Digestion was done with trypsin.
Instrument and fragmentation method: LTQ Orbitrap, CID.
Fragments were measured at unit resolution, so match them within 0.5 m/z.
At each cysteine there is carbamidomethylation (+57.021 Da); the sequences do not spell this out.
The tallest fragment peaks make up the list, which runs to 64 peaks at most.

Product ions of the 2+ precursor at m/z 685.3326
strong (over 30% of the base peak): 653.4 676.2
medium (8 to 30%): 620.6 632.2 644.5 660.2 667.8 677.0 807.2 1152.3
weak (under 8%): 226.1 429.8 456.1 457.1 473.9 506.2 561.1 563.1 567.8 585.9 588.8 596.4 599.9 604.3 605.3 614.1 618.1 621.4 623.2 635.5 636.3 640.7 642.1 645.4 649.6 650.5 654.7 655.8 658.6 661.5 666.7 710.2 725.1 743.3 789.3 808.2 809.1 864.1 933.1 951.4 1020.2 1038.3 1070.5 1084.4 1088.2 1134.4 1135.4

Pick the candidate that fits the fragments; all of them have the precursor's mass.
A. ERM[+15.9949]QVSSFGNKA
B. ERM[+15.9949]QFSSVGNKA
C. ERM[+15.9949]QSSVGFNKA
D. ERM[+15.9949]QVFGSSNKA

Selected: D, ERM[+15.9949]QVFGSSNKA. b and y ions matched in the spectrum: 10 for A, 7 for B, 8 for C and 14 for D.

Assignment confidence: 0.99
Fragment matches:
  563.1 y(6)
  710.2 y(7)
  620.6 y(11)²⁺
  561.1 b(4)
  660.2 b(5)
  807.2 b(6)
  951.4 b(8)
  1038.3 b(9)
  1152.3 b(10)
  642.1 b(5)-H2O
  789.3 b(6)-H2O
  1020.2 b(9)-H2O
  1134.4 b(10)-H2O
  632.2 a(5)
  676.2 parent-H2O²⁺
  677.0 parent-NH3²⁺
  808.2 b(6) isotope